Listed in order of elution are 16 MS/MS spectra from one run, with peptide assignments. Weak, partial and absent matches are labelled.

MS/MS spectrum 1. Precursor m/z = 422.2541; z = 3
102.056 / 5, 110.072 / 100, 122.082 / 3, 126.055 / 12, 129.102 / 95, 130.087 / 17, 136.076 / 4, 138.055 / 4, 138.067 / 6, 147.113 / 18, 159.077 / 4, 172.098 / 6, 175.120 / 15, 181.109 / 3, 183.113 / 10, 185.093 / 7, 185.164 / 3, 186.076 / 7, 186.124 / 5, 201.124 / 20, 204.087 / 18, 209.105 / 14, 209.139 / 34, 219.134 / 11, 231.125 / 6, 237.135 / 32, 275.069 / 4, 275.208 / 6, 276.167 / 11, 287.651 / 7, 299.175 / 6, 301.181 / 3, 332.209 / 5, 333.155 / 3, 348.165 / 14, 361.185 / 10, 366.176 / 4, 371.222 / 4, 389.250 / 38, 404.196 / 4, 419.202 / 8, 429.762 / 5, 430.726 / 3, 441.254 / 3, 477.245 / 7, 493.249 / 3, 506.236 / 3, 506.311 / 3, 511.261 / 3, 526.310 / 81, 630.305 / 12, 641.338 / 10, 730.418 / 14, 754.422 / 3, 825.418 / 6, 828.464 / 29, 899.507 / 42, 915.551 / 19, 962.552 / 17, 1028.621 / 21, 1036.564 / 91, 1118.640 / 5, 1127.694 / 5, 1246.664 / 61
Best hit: HVIGKGGNNIKK (prob. 99%)
Mods: none
Fragment assignments: 147.11 (y1 +K) | 275.21 (y2 +K) | 730.42 (y7) | 429.76 (y8++ +K) | 1028.62 (y10 +IG) | 1127.69 (y11 +V) | 237.14 (b2 +HV) | 1118.64 (b11) | 129.10 (y1-H2O) | 130.09 (y1-NH3) | 332.21 (b3-H2O) | 430.73 (b9-NH3++) | 209.14 (a2) | 110.07 (imm H)
Probably co-isolated: EVHASSKHLTR/3 at m/z 422.23, with 175.12 (y1) | 276.17 (y2) | 366.18 (b3) | 389.25 (y3) | 526.31 (y4) | 899.51 (y8) | 1036.56 (y9)

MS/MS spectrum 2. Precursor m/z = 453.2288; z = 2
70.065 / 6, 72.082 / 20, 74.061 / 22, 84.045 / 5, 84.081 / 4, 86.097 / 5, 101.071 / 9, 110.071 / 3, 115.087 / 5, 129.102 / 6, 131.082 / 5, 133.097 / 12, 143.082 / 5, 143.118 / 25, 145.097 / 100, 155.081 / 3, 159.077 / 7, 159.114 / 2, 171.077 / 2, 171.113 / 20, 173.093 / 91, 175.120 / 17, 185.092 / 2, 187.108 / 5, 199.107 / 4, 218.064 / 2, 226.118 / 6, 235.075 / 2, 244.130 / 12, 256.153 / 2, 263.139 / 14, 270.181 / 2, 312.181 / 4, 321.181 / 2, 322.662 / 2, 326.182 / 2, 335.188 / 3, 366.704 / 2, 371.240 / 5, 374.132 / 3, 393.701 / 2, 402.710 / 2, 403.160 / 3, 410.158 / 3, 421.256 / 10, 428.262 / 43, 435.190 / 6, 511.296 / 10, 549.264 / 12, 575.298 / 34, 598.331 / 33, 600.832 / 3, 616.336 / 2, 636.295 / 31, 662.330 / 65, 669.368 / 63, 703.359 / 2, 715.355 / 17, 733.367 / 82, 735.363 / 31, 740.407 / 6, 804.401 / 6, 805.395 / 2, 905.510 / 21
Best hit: TAASM[Oxidation]GPVR (prob. 99%)
Mods: oxidation on M5
Fragment assignments: 175.12 (y1 +R) | 371.24 (y3 +PV) | 428.26 (y4 +G) | 575.30 (y5 +M[Oxidation]) | 662.33 (y6 +S) | 733.37 (y7 +A) | 804.40 (y8 +A) | 402.71 (y8++) | 173.09 (b2 +TA) | 244.13 (b3 +A) | 511.30 (y5-CH4SO) | 598.33 (y6-CH4SO) | 322.66 (y6-H2O++) | 669.37 (y7-CH4SO) | 715.36 (y7-H2O) | 740.41 (y8-CH4SO) | 393.70 (y8-H2O++) | 155.08 (b2-H2O) | 226.12 (b3-H2O) | 74.06 (a1) | 145.10 (a2) | 115.09 (int(AA-CO)) | 131.08 (int(AS-CO)) | 143.08 (int(AA)) | 159.08 (int(AS)) | 235.08 (int(SM[Oxidation])) | 70.07 (imm P) | 72.08 (imm V)
Probably co-isolated: AVVSGSTER/2 at m/z 453.24, with 171.11 (b2) | 270.18 (b3) | 549.26 (y5) | 636.30 (y6) | 735.36 (y7)

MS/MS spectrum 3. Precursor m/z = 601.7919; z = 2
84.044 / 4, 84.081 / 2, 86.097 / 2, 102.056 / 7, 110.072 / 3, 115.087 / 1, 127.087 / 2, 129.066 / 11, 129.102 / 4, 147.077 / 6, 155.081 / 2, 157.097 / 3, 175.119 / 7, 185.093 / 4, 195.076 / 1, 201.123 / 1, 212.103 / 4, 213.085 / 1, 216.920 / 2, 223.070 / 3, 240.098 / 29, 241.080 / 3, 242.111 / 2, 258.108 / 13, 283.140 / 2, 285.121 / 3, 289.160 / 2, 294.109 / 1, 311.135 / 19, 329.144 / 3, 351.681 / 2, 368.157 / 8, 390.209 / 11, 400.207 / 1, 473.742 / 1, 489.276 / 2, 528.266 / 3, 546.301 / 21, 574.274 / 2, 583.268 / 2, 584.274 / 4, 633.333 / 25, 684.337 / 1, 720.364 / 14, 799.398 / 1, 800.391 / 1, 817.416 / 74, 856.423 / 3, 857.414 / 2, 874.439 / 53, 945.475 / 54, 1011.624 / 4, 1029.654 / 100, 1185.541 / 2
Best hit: EQAGPSSGVTNR (prob. 99%)
Mods: none
Fragment assignments: 175.12 (y1 +R) | 289.16 (y2 +N) | 390.21 (y3 +T) | 489.28 (y4 +V) | 546.30 (y5 +G) | 633.33 (y6 +S) | 720.36 (y7 +S) | 817.42 (y8 +P) | 874.44 (y9 +G) | 945.48 (y10 +A) | 258.11 (b2 +EQ) | 329.14 (b3 +A) | 351.68 (y7-H2O++) | 799.40 (y8-H2O) | 800.39 (y8-NH3) | 400.21 (y8-H2O++) | 856.42 (y9-H2O) | 857.41 (y9-NH3) | 528.27 (y11-H2O++) | 240.10 (b2-H2O) | 241.08 (b2-NH3) | 311.14 (b3-H2O) | 368.16 (b4-H2O) | 102.06 (a1) | 127.09 (int(GP-CO)) | 129.07 (int(AG)) | 129.10 (int(GV-CO)) | 155.08 (int(GP)) | 157.10 (int(GV)) | 185.09 (int(PS)) | 201.12 (int(VT)) | 242.11 (int(GPS)) | 84.04 (imm E-H2O)

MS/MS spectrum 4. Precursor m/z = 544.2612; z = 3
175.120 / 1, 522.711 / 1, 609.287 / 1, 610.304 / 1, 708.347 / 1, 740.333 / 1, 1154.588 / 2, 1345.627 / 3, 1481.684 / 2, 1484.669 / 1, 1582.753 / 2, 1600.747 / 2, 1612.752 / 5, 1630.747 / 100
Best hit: [Acetyl]-SRQFSSRSGYRSGGG (prob. 60%)
Fragment assignments: 740.33 (y8) | 609.29 (y12++) | 1345.63 (y13 +Q) | 1484.67 (y14-NH3) | 1481.68 (b13-NH3)

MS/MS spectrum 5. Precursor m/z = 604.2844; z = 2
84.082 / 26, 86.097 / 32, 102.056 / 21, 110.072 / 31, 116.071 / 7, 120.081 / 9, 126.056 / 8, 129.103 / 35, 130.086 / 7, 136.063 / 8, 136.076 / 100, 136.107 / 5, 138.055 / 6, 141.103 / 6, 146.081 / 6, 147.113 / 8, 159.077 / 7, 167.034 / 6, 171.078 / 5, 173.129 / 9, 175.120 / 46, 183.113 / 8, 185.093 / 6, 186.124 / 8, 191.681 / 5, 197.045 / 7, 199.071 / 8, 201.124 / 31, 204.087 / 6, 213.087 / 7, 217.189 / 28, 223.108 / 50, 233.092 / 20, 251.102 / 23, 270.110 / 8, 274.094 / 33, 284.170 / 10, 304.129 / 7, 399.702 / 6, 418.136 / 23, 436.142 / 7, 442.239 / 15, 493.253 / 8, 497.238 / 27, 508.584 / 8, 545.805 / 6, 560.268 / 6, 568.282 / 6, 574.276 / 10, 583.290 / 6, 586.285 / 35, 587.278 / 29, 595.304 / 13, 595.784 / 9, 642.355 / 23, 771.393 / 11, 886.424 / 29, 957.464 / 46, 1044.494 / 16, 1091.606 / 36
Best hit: YSADESLSAHK (prob. 99%)
Mods: none
Fragment assignments: 147.11 (y1 +K) | 284.17 (y2 +H) | 442.24 (y4 +SA) | 642.36 (y6 +SL) | 771.39 (y7 +E) | 886.42 (y8 +D) | 957.46 (y9 +A) | 1044.49 (y10 +S) | 251.10 (b2 +YS) | 129.10 (y1-H2O) | 130.09 (y1-NH3) | 233.09 (b2-H2O) | 304.13 (b3-H2O) | 223.11 (a2) | 159.08 (int(SA)) | 173.13 (int(SL-CO)) | 183.11 (int(SL-H2O)) | 201.12 (int(SL)) | 84.08 (imm K-NH3) | 86.10 (imm L/I) | 102.06 (imm E) | 110.07 (imm H) | 136.08 (imm Y)

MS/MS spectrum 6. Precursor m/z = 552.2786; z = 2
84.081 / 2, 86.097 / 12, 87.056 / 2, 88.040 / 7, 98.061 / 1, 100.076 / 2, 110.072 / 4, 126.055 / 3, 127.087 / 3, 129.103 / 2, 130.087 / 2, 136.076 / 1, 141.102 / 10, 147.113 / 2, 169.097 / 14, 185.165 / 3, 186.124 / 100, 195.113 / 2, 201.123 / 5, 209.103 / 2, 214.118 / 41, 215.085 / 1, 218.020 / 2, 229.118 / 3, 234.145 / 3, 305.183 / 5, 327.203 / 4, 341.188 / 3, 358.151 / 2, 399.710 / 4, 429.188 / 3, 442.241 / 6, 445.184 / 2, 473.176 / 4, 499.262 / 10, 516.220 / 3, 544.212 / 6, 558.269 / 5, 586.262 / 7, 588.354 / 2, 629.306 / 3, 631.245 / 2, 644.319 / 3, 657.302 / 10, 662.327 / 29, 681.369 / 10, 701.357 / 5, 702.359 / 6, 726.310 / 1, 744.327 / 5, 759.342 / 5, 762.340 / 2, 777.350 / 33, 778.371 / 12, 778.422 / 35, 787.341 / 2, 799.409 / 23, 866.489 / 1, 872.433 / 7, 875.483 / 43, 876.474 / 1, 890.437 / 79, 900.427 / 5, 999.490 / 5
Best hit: NVIDYGHASK (prob. 99%)
Mods: none
Fragment assignments: 147.11 (y1 +K) | 234.15 (y2 +S) | 305.18 (y3 +A) | 442.24 (y4 +H) | 499.26 (y5 +G) | 777.35 (y7 +DY) | 890.44 (y8 +I) | 214.12 (b2 +NV) | 327.20 (b3 +I) | 129.10 (y1-H2O) | 130.09 (y1-NH3) | 644.32 (y6-H2O) | 759.34 (y7-H2O) | 872.43 (y8-H2O) | 87.06 (a1) | 186.12 (a2) | 201.12 (int(ID-CO)) | 209.10 (int(HA)) | 229.12 (int(ID)) | 358.15 (int(YGH)) | 429.19 (int(YGHA)) | 473.18 (int(DYGH)) | 84.08 (imm K-NH3) | 86.10 (imm L/I) | 88.04 (imm D) | 110.07 (imm H) | 136.08 (imm Y)

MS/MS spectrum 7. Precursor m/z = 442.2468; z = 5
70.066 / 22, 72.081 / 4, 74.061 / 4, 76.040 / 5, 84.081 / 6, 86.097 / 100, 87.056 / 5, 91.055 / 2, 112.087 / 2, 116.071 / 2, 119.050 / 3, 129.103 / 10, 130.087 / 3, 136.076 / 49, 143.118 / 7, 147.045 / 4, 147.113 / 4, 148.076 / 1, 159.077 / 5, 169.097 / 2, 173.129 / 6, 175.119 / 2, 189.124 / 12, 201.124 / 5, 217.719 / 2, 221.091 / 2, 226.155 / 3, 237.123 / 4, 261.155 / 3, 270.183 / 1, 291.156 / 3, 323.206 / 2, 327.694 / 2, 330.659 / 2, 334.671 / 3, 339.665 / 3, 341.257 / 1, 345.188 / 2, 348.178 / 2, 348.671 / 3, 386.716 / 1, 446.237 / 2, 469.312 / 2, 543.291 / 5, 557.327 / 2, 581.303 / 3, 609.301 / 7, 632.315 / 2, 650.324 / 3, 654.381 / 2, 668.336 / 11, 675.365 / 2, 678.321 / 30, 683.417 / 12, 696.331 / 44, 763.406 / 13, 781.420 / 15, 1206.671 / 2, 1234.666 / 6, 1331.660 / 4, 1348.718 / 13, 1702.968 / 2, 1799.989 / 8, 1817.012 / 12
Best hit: YGGLNSGRPVTPPRTANPPKK (prob. 90%)
Mods: none
Fragment assignments: 147.11 (y1 +K) | 74.06 (y1++) | 469.31 (y4 +PPK) | 1702.97 (y16) | 1817.01 (y17 +N) | 221.09 (b2 +YG) | 129.10 (y1-H2O) | 130.09 (y1-NH3) | 1799.99 (y17-NH3) | 173.13 (int(VT-CO)) | 201.12 (int(VT)) | 226.16 (int(PK)) | 323.21 (int(PPK)) | 70.07 (imm P) | 72.08 (imm V) | 84.08 (imm K-NH3) | 86.10 (imm L/I) | 87.06 (imm N) | 112.09 (imm R-NH3) | 136.08 (imm Y)

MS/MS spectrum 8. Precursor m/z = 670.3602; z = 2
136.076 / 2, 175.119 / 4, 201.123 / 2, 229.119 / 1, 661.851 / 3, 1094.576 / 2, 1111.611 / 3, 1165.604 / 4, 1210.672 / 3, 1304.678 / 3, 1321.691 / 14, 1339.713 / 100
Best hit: EVYNEFVRKR (prob. 90%)
Mods: none
Fragment assignments: 175.12 (y1 +R) | 1111.61 (y8) | 1210.67 (y9 +V) | 229.12 (b2 +EV) | 1165.60 (b9) | 1094.58 (y8-NH3) | 201.12 (a2) | 661.85 (p-NH3++) | 1339.71 (p) | 136.08 (imm Y)

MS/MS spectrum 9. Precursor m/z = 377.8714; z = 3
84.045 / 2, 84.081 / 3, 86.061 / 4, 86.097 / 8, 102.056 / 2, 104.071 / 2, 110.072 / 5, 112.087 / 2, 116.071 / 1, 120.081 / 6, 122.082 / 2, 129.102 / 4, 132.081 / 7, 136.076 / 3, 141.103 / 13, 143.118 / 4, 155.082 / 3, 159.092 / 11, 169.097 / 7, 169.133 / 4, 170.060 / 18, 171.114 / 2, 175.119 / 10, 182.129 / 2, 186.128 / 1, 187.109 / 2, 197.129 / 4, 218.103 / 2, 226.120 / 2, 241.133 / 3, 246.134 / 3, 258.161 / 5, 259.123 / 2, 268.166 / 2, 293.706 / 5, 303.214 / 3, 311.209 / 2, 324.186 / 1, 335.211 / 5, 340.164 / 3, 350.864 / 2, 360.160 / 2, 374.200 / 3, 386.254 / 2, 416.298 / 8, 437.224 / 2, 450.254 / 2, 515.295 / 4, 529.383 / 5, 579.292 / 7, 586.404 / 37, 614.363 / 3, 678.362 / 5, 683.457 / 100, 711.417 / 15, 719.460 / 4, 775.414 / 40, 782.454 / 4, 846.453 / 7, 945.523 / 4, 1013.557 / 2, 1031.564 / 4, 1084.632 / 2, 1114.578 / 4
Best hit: WVAPVEM[Oxidation]KR (prob. 99%)
Mods: oxidation on M7
Fragment assignments: 175.12 (y1 +R) | 303.21 (y2 +K) | 450.25 (y3 +M[Oxidation]) | 579.29 (y4 +E) | 678.36 (y5 +V) | 775.41 (y6 +P) | 846.45 (y7 +A) | 945.52 (y8 +V) | 386.25 (y3-CH4SO) | 515.30 (y4-CH4SO) | 614.36 (y5-CH4SO) | 711.42 (y6-CH4SO) | 782.45 (y7-CH4SO) | 258.16 (a2) | 268.17 (int(VAP)) | 84.05 (imm E-H2O) | 84.08 (imm K-NH3) | 102.06 (imm E) | 112.09 (imm R-NH3) | 159.09 (imm W)

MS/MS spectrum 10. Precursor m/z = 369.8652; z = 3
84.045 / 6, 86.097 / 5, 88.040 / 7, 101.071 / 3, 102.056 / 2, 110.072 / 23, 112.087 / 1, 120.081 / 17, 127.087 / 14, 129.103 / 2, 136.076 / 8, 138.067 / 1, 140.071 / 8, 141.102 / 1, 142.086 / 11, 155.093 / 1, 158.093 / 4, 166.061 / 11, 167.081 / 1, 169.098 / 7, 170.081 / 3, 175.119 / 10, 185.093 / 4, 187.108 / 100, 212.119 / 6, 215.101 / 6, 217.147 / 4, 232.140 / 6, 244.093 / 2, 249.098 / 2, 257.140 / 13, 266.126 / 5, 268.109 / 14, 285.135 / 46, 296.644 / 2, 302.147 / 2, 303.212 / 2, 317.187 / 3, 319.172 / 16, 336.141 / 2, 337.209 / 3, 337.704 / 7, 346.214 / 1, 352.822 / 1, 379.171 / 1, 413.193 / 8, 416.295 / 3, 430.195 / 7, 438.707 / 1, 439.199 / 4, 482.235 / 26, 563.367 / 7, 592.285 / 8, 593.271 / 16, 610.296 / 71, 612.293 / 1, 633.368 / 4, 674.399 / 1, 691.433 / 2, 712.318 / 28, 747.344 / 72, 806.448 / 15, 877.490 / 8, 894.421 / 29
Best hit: ETADQFLKR (prob. 90%)
Mods: none
Fragment assignments: 175.12 (y1 +R) | 303.21 (y2 +K) | 416.30 (y3 +L) | 563.37 (y4 +F) | 691.43 (y5 +Q) | 346.21 (y5++) | 806.45 (y6 +D) | 877.49 (y7 +A) | 158.09 (y1-NH3) | 674.40 (y5-NH3) | 337.70 (y5-NH3++) | 102.06 (a1) | 84.05 (imm E-H2O) | 86.10 (imm L/I) | 88.04 (imm D) | 101.07 (imm Q) | 112.09 (imm R-NH3) | 120.08 (imm F)
Probably co-isolated: DVFHQYSGR/3 at m/z 370.18, with 215.10 (b2) | 232.14 (y2) | 319.17 (y3) | 482.24 (y4) | 610.30 (y5) | 894.42 (y7)

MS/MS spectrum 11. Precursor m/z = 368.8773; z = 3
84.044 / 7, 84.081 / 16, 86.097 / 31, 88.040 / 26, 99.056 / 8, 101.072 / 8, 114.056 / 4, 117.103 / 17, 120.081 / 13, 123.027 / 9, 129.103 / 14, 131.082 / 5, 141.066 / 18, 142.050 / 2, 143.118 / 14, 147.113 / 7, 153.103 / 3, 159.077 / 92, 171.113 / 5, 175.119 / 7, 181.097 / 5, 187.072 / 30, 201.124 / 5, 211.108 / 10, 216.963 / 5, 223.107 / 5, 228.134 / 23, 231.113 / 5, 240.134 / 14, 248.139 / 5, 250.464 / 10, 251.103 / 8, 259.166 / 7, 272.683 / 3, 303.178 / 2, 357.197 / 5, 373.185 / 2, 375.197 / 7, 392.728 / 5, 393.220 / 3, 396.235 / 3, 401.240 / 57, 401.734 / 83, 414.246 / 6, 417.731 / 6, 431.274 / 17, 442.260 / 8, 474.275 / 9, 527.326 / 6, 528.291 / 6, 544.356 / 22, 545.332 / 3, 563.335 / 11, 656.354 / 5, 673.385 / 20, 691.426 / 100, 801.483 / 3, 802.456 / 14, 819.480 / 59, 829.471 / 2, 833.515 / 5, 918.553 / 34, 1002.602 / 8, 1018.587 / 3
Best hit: DAVQFIRQK (prob. 99%)
Mods: none
Fragment assignments: 147.11 (y1 +K) | 431.27 (y3 +RQ) | 544.36 (y4 +I) | 272.68 (y4++) | 691.43 (y5 +F) | 819.48 (y6 +Q) | 918.55 (y7 +V) | 187.07 (b2 +DA) | 129.10 (y1-H2O) | 414.25 (y3-NH3) | 527.33 (y4-NH3) | 802.46 (y6-NH3) | 401.73 (y6-NH3++) | 88.04 (a1) | 159.08 (a2) | 143.12 (int(AV-CO)) | 171.11 (int(AV)) | 228.13 (int(VQ)) | 84.04 (imm Q-NH3) | 84.08 (imm K-NH3) | 86.10 (imm L/I) | 101.07 (imm Q) | 120.08 (imm F)

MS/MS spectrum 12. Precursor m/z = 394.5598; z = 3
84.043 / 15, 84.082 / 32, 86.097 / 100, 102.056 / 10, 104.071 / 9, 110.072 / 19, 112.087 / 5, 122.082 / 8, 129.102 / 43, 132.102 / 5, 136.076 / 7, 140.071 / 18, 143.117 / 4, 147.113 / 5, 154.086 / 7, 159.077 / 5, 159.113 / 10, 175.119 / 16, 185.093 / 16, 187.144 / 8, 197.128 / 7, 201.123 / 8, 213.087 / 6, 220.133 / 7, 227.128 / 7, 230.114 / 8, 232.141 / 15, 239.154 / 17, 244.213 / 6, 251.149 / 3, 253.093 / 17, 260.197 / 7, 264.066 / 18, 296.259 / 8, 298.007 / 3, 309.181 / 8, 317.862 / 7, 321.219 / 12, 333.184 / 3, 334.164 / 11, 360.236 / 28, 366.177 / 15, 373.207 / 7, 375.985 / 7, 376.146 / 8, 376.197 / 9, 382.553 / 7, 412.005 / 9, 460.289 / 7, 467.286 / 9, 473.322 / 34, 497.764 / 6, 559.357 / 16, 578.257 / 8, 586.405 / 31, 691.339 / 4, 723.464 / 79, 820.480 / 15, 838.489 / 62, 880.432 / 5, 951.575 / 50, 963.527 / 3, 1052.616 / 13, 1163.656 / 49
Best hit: ETLDHLIKGR (prob. 99%)
Mods: none
Fragment assignments: 175.12 (y1 +R) | 232.14 (y2 +G) | 360.24 (y3 +K) | 473.32 (y4 +I) | 586.41 (y5 +L) | 723.46 (y6 +H) | 838.49 (y7 +D) | 951.58 (y8 +L) | 317.86 (y8+++) | 1052.62 (y9 +T) | 820.48 (y7-H2O) | 467.29 (y8-H2O++) | 213.09 (b2-H2O) | 578.26 (b5-H2O) | 691.34 (b6-H2O) | 102.06 (a1) | 251.15 (int(HL)) | 253.09 (int(DH)) | 366.18 (int(LDH)) | 84.08 (imm K-NH3) | 86.10 (imm L/I) | 110.07 (imm H) | 112.09 (imm R-NH3)

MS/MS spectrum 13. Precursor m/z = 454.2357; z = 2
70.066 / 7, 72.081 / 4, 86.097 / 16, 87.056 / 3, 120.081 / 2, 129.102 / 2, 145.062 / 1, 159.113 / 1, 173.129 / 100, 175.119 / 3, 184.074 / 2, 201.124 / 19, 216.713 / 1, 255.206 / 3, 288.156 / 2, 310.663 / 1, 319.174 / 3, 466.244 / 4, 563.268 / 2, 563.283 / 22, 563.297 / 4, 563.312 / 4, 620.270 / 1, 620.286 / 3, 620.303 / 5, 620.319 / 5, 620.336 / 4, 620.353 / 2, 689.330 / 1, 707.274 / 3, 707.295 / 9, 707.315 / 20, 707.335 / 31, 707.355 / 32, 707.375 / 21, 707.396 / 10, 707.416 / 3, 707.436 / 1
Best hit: SISGPFGSR (prob. 99%)
Mods: none
Fragment assignments: 175.12 (y1 +R) | 319.17 (y3 +GS) | 466.24 (y4 +F) | 563.30 (y5 +P) | 620.32 (y6 +G) | 310.66 (y6++) | 707.36 (y7 +S) | 201.12 (b2 +SI) | 288.16 (b3 +S) | 173.13 (a2) | 145.06 (int(SG)) | 70.07 (imm P) | 86.10 (imm L/I) | 120.08 (imm F)

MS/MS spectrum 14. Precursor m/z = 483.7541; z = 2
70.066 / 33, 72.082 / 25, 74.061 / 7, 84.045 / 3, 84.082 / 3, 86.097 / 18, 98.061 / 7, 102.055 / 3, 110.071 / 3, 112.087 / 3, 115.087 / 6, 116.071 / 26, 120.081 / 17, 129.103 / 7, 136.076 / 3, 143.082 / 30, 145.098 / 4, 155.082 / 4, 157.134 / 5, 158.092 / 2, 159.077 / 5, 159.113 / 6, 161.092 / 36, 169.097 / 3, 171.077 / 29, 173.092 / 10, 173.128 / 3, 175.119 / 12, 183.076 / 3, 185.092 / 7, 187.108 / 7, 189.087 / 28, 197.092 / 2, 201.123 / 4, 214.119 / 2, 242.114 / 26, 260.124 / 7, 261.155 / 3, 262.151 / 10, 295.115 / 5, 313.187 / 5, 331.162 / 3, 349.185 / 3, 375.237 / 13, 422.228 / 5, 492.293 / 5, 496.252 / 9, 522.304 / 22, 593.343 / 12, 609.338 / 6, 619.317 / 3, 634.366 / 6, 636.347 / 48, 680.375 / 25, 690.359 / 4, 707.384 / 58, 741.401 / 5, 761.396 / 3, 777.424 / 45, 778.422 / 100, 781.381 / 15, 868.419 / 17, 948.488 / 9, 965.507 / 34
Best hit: STAANFLSR (prob. 99%)
Mods: none
Fragment assignments: 175.12 (y1 +R) | 262.15 (y2 +S) | 375.24 (y3 +L) | 522.30 (y4 +F) | 636.35 (y5 +N) | 707.38 (y6 +A) | 778.42 (y7 +A) | 189.09 (b2 +ST) | 260.12 (b3 +A) | 331.16 (b4 +A) | 158.09 (y1-NH3) | 619.32 (y5-NH3) | 690.36 (y6-NH3) | 761.40 (y7-NH3) | 171.08 (b2-H2O) | 242.11 (b3-H2O) | 161.09 (a2) | 115.09 (int(AA-CO)) | 143.08 (int(AA)) | 145.10 (int(TA-CO)) | 155.08 (int(TA-H2O)) | 173.09 (int(TA)) | 173.13 (int(LS-CO)) | 201.12 (int(LS)) | 74.06 (imm T) | 86.10 (imm L/I) | 112.09 (imm R-NH3) | 120.08 (imm F)

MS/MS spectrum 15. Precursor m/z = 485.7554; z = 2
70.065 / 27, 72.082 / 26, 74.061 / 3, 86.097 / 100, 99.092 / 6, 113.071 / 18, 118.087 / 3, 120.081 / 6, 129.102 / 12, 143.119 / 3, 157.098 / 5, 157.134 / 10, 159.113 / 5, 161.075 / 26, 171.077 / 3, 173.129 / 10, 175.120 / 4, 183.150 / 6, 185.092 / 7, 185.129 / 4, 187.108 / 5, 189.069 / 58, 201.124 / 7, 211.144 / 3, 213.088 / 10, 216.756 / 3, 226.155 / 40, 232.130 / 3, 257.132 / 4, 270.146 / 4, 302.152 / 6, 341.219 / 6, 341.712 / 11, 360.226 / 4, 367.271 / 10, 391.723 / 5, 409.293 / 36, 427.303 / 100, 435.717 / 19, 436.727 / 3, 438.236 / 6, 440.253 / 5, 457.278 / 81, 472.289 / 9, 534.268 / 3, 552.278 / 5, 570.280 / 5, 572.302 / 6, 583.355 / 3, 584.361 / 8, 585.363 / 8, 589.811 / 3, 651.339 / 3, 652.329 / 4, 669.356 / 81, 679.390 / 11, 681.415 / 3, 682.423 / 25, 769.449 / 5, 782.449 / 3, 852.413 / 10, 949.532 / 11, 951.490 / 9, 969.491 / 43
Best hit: GMLPDPKNV (prob. 99%)
Mods: none
Fragment assignments: 118.09 (y1 +V) | 232.13 (y2 +N) | 360.23 (y3 +K) | 457.28 (y4 +P) | 572.30 (y5 +D) | 669.36 (y6 +P) | 782.45 (y7 +L) | 391.72 (y7++) | 189.07 (b2 +GM) | 302.15 (b3 +L) | 440.25 (y4-NH3) | 651.34 (y6-H2O) | 652.33 (y6-NH3) | 161.08 (a2) | 183.15 (int(LP-CO)) | 185.09 (int(PD-CO)) | 211.14 (int(LP)) | 213.09 (int(PD)) | 226.16 (int(PK)) | 438.24 (int(PDPK)) | 552.28 (int(PDPKN)) | 70.07 (imm P) | 72.08 (imm V) | 86.10 (imm L/I)

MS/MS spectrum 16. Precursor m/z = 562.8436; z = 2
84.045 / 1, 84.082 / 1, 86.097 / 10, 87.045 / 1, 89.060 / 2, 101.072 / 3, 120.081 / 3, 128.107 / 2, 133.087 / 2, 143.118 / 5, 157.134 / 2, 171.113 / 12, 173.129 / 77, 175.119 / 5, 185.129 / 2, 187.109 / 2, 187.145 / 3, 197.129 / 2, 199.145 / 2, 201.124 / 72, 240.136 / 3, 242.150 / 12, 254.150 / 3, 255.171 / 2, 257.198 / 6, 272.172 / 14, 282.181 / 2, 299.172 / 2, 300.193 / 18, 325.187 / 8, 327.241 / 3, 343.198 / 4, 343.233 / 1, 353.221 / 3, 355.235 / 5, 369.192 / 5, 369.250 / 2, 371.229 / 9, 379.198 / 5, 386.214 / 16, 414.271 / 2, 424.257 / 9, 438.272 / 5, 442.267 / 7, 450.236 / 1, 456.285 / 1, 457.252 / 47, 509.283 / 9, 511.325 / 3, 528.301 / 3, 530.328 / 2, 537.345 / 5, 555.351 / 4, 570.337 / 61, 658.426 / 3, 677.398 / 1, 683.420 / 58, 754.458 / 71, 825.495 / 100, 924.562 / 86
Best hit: TVVAALIANPR (prob. 99%)
Mods: none
Fragment assignments: 175.12 (y1 +R) | 272.17 (y2 +P) | 386.21 (y3 +N) | 457.25 (y4 +A) | 570.34 (y5 +I) | 683.42 (y6 +L) | 754.46 (y7 +A) | 825.50 (y8 +A) | 924.56 (y9 +V) | 201.12 (b2 +TV) | 300.19 (b3 +V) | 371.23 (b4 +A) | 442.27 (b5 +A) | 555.35 (b6 +L) | 369.19 (y3-NH3) | 282.18 (b3-H2O) | 353.22 (b4-H2O) | 424.26 (b5-H2O) | 537.35 (b6-H2O) | 173.13 (a2) | 343.23 (a4) | 414.27 (a5) | 143.12 (int(VA-CO)) | 157.13 (int(AL-CO)) | 171.11 (int(VA)) | 185.13 (int(AL)) | 199.15 (int(VV)) | 242.15 (int(VAA)) | 299.17 (int(IAN)) | 355.24 (int(VAAL)) | 369.25 (int(AALI)) | 86.10 (imm L/I)

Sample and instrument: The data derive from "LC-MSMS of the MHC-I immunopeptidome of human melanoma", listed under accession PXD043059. The biological source of the sample is Homo sapiens. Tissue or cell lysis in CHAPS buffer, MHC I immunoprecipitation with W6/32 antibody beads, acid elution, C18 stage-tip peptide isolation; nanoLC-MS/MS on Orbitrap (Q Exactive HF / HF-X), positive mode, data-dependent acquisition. Experimental condition: extract: MHC class I immunoprecipitated peptides. There was no protease digestion in this experiment.